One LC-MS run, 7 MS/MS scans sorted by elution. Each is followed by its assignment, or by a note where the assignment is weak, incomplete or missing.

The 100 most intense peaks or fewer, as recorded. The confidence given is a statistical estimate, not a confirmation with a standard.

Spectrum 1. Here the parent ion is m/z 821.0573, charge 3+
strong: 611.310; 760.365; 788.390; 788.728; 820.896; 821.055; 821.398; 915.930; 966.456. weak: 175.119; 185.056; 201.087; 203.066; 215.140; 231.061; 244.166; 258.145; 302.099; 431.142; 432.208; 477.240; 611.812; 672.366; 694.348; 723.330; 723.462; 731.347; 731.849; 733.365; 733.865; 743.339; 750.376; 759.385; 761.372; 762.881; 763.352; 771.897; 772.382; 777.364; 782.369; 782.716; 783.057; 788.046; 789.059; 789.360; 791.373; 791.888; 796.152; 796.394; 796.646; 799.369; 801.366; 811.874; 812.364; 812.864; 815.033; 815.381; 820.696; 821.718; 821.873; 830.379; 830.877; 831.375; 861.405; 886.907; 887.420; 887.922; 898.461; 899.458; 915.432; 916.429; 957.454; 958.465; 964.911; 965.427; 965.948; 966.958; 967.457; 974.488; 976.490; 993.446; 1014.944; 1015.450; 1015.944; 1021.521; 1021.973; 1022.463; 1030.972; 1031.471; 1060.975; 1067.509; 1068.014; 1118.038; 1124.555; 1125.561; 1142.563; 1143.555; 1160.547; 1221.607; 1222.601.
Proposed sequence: KTSN[Deamidated]SVEKTPS[Phospho]PPEPEPAGTAQK, long shot
Neutral mass: 2460.150 Da
Assignments: 672.366 y7, 898.461 y9 +PE, 1124.555 y11 +PE, 1221.607 y12 +P, 611.310 y12(2+), 743.339 y14(2+) +PS[Phospho], 432.208 b4, 976.490 b9, 258.145 y2-17, 694.348 y14-98(2+), 1067.509 y21-98(2+), 1118.038 y22-98(2+), 1142.563 b11-98, 733.365 b14-98(2+), 788.390 prec-98(3+), 815.381 prec-17(3+), 821.055 prec(3+), 611.812 y12(2+) iso1, 733.865 b14-98(2+) iso1, 788.728 prec-98(3+) iso1, 789.059 prec-98(3+) iso2, 899.458 y9 iso1, 1068.014 y21-98(2+) iso1, 1125.561 y11 iso1, 1222.601 y12 iso1

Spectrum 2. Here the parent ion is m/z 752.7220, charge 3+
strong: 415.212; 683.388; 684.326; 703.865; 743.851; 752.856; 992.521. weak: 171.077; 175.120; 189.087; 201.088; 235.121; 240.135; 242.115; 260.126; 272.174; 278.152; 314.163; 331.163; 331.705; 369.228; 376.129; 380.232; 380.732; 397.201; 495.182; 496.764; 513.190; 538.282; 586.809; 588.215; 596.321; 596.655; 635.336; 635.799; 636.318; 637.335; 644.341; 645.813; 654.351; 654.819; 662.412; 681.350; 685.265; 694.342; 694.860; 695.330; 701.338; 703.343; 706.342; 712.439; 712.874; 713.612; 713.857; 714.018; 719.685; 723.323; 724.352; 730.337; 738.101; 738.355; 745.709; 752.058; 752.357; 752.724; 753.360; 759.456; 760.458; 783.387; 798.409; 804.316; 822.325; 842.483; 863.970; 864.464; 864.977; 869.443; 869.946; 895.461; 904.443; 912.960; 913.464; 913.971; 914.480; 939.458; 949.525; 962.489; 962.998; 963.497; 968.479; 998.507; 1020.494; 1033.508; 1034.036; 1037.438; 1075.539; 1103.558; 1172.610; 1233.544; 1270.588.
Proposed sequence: STAAVSYTNYKKT[Phospho]PPPVPPR with an M+2 precursor, likely or STAAVSYTNY[Phospho]KKTPPPVPPR with an M+2 precursor, long shot or STAAVSY[Phospho]TNYKKTPPPVPPR with an M+2 precursor, long shot
The site of the modification is ambiguous.
Protein's organism: Mus musculus; Neutral mass: 2255.144 Da (M+2 peak)
Assignments under the best match: 175.120 y1 +R, 272.174 y2 +P, 369.228 y3 +P, 331.705 y6(2+) +PPV, 759.456 y7 +P, 380.232 y7(2+), 869.443 y14(2+), 912.960 y15(2+) +S, 962.489 y16(2+) +V, 189.087 b2 +ST, 260.126 b3 +A, 331.163 b4 +A, 863.970 y15-98(2+), 904.443 y15-17(2+), 1075.539 y19-17(2+), 171.077 b2-18, 242.115 b3-18, 380.732 y7(2+) iso1, 760.458 y7 iso1, 864.464 y15-98(2+) iso1, 869.946 y14(2+) iso1, 913.464 y15(2+) iso1, 913.971 y15(2+) iso2, 914.480 y15(2+) iso3, 962.998 y16(2+) iso1, 963.497 y16(2+) iso2

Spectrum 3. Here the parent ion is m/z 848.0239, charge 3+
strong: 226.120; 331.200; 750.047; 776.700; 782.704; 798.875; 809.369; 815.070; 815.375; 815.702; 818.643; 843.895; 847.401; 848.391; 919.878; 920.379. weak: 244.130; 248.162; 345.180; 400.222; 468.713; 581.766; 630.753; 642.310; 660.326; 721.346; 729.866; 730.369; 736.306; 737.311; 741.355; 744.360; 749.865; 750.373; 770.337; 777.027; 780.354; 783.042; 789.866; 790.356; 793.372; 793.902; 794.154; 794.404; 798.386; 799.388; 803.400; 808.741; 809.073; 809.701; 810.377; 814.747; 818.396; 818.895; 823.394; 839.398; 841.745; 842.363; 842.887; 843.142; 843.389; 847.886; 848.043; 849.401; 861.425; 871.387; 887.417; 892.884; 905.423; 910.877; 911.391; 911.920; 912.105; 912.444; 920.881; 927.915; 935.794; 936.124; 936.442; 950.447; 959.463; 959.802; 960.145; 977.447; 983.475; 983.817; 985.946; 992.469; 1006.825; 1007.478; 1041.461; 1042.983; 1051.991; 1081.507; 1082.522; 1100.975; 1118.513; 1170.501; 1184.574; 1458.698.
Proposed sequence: DKTESVTSGPLS[Phospho]PEGS[Phospho]PSKS[Phospho]PSK, likely or DKTESVTSGPLS[Phospho]PEGSPS[Phospho]KS[Phospho]PSK, long shot
The site of the modification is ambiguous.
Protein's organism: Mus musculus; Neutral mass: 2541.050 Da
Assignments under the best match: 331.200 y3 +PSK, 630.753 y11(2+), 244.130 b2 +DK, 345.180 b3 +T, 660.326 b6 +ESV, 905.423 b9 +TSG, 400.222 y4-98, 468.713 y9-98(2+), 581.766 y11-98(2+), 770.337 y14-98(2+), 842.363 y16-98(2+), 892.884 y17-98(2+), 985.946 y19-98(2+), 1100.975 y21-98(2+), 226.120 b2-18, 642.310 b6-18, 887.417 b9-18, 1184.574 b12-98, 815.375 prec-98(3+)

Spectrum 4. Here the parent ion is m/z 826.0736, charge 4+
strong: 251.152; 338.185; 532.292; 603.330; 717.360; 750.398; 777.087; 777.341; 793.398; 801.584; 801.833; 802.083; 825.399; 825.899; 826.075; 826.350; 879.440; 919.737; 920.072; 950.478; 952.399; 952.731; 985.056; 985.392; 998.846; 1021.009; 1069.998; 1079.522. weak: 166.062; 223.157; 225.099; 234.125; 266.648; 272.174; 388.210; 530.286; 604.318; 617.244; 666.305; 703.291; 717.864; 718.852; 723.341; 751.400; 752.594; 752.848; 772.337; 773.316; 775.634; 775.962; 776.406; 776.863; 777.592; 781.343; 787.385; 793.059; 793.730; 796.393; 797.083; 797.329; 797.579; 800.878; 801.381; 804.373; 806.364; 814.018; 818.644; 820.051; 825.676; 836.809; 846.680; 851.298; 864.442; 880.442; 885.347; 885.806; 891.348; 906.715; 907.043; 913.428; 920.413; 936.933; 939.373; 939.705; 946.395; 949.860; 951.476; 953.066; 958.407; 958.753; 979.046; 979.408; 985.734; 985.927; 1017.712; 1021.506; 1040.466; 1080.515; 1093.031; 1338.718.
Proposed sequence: LHHYDERS[Phospho]DGES[Phospho]DS[Phospho]PEKEAEFAPYPR, likely or LHHY[Phospho]DERSDGES[Phospho]DS[Phospho]PEKEAEFAPYPR, long shot
The site of the modification is ambiguous.
Protein's organism: Mus musculus; Neutral mass: 3300.265 Da
Assignments under the best match: 272.174 y2 +PR, 532.292 y4 +PY, 266.648 y4(2+), 603.330 y5 +A, 750.398 y6 +F, 879.440 y7 +E, 950.478 y8 +A, 1079.522 y9 +E, 604.318 y10(2+) +K, 717.360 y12(2+) +PE, 1017.712 y24(3+), 251.152 b2 +LH, 388.210 b3 +H, 666.305 b5 +YD, 617.244 b9(2+), 851.298 b13(2+), 985.927 y17-98(2+), 777.341 b6-18, 885.806 b14-98(2+), 998.846 b16-98(2+), 223.157 a2, 801.584 prec-98(4+), 826.075 prec(4+), 717.864 y12(2+) iso1, 751.400 y6 iso1, 801.833 prec-98(4+) iso1, 802.083 prec-98(4+) iso2, 880.442 y7 iso1, 951.476 y8 iso1

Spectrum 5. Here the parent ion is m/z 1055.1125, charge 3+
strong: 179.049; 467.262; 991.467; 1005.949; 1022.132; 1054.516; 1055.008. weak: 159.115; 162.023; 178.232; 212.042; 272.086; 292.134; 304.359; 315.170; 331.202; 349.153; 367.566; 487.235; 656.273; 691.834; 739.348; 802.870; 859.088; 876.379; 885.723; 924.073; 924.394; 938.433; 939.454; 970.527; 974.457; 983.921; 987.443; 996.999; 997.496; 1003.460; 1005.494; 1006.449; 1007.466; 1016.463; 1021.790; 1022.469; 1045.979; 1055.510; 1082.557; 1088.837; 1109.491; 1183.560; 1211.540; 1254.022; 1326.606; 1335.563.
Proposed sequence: KS[Phospho]PATPQAKPDGAAGM[Oxidation]AAEEEEDEYSGGLC[Carbamidomethyl] with an M+1 precursor, toss-up or KSPAT[Phospho]PQAKPDGAAGM[Oxidation]AAEEEEDEYSGGLC[Carbamidomethyl] with an M+1 precursor, toss-up
The site of the modification is ambiguous.
Protein's organism: Mus musculus; Neutral mass: 3162.316 Da (M+1 peak)
Assignments under the best match: 179.049 y1 +C[Carbamidomethyl], 292.134 y2 +L, 349.153 y3 +G, 656.273 y6 +YSG, 802.870 b16(2+), 938.433 b19(2+) +AAE, 1254.022 b24(2+), 1335.563 b25(2+) +Y, 467.262 b5-98, 1183.560 b11-18, 691.834 b14-18(2+), 1022.132 prec-98(3+), 315.170 int SGGL, 1022.469 prec-98(3+) iso1

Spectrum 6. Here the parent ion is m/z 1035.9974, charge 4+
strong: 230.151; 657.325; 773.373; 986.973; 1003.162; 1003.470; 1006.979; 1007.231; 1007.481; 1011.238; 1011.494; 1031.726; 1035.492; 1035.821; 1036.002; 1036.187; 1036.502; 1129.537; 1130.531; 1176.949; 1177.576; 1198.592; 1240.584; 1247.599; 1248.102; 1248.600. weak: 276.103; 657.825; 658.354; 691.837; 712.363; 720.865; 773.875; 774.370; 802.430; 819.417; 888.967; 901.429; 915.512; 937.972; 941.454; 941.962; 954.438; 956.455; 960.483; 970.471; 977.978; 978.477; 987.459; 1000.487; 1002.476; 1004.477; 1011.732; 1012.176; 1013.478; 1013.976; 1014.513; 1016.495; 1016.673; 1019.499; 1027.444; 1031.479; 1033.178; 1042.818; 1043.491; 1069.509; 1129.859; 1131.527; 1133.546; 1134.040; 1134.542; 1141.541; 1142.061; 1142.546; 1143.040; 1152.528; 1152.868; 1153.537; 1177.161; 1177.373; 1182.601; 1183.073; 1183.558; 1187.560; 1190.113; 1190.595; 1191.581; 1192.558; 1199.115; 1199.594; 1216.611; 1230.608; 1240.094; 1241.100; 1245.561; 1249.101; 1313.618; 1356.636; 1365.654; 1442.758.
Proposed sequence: QSPDHPTLGASVLHITENGPTEVDY[Phospho]SPSDIQDSSLSHK with an M+2 precursor, likely or QSPDHPTLGASVLHITEN[Deamidated]GPTEVDY[Phospho]SPSDIQDSSLSHK with an M+1 precursor, long shot
A deamidated peptide is hard to tell from a heavier isotope of the unmodified one.
Protein's organism: Mus musculus; Neutral mass: 4139.960 Da (M+2 peak)
Assignments under the best match: 658.354 y6, 773.373 y7 +D, 901.429 y8 +Q, 1014.513 y9 +I, 1129.537 y10 +D, 1313.618 y12 +PS, 657.325 y12(2+), 1190.595 b12, 720.865 b14(2+) +LH, 977.978 b19(2+), 1141.541 b22(2+) +PTE, 691.837 y13-18(2+), 987.459 b10-17, 712.363 b14-17(2+), 819.417 b16-17(2+), 1240.094 b24-17(2+), 657.825 y12(2+) iso1, 774.370 y7 iso1, 978.477 b19(2+) iso1, 1130.531 y10 iso1, 1131.527 y10 iso2

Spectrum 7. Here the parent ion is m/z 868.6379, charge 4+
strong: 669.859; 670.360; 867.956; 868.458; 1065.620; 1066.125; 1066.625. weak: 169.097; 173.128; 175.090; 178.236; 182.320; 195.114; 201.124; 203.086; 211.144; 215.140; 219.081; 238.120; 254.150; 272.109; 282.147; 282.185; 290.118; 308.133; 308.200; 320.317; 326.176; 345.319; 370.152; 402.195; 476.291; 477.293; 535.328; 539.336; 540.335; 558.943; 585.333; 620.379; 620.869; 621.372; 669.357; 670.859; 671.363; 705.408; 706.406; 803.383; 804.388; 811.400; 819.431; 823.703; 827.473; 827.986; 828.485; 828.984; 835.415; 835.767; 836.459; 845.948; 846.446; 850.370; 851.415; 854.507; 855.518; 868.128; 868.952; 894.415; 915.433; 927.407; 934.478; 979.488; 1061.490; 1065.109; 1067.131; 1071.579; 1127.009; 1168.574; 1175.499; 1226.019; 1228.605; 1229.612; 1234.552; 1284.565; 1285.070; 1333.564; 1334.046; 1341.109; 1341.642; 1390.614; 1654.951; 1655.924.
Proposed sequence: AMSMASILTNTMEELEESRQKC[Carbamidomethyl]PPC[Carbamidomethyl]WY[Phospho]K with an M+1 precursor, toss-up
Neutral mass: 3470.522 Da (M+1 peak)
Assignments: 1175.499 y17(2+), 1226.019 y18(2+) +T, 1333.564 y20(2+) +TN, 203.086 b2 +AM, 290.118 b3 +S, 1127.009 b20(2+), 272.109 b3-18, 175.090 a2

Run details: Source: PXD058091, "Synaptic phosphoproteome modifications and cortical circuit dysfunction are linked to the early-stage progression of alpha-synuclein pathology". This one is from Mus musculus. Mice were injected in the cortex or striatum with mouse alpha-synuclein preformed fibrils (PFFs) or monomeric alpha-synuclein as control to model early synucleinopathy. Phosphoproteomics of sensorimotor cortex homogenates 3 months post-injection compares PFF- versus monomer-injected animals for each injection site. Recorded for this sample: strain: C57; material: sensorimotor cortex homogenate; treatment: alpha-synuclein preformed fibrils; time: 3 months post-injection; extract: phosphopeptide enrichment (PolyMAC). Proteolytic enzyme: trypsin. The mass spectrometer used was Orbitrap Fusion Lumos, with HCD as the fragmentation method.